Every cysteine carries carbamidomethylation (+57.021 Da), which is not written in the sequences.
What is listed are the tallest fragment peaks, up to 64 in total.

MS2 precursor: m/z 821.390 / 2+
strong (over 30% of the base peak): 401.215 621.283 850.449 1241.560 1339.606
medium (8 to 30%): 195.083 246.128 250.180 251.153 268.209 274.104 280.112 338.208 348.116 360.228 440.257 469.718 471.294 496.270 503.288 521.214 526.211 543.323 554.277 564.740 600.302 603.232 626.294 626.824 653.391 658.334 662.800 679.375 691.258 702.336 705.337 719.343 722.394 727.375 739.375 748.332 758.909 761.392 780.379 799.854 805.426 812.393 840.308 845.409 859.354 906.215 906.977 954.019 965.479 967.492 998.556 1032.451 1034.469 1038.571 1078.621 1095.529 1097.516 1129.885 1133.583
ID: LHNPFLQDEM[Oxidation]PVW (0.98)
Mods: oxidation on M10
Bonds covered: 6 of 12
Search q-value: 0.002
From protein: Hydroxyacylglutathione hydrolase GloC (gloC, P75849)
Position in protein: 203-215
Protein's organism: Escherichia coli
Order taken from the database: L1-H2, N3-L6, E9-M10, P11-V12
Annotated peaks: 251.15 b2 | 401.22 y3 | 621.28 b10²⁺ | 719.34 b12²⁺ | 722.39 b6 | 812.39 precursor-H2O²⁺ | 850.45 b7 | 965.48 b8 | 1241.56 b10

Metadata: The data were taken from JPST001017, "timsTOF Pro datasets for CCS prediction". Species: Escherichia coli. The sample: run type: fraction series; extract: tryptic digest, SCX StageTip fractionation; fraction: SCX fraction 1. enzyme=trypsin. Acquisition was done on timsTOF Pro.